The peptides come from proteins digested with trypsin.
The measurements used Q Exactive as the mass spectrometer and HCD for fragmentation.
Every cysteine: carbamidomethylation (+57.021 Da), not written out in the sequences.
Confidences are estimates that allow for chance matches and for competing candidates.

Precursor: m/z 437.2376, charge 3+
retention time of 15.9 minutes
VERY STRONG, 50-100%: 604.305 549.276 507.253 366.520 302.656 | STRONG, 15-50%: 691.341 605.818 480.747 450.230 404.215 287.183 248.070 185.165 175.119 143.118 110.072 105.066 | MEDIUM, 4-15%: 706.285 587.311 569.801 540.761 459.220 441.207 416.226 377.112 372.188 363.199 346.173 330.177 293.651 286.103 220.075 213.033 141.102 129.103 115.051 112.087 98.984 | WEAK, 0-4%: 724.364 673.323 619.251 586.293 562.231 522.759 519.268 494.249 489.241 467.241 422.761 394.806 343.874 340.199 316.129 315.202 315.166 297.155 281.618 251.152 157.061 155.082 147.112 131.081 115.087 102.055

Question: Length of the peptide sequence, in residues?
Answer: Peptide length = 9 residues.

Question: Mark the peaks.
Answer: 175.12 [y1 +R], 287.18 [y3^2 +K(+114.04)R], 416.23 [y5^2 +EE], 480.75 [y6^2 +E], 549.28 [y7^2 +H], 366.52 [y7^3], 605.82 [y8^2 +L], 404.22 [y8^3], 540.76 [y7-NH3^2], 185.17 [a2], 102.06 [imm. E], 110.07 [imm. H], 112.09 [imm. R-NH3]

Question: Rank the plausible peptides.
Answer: VLHEEEK(+114.04)RR
Certainty: 0.99
Other candidates: -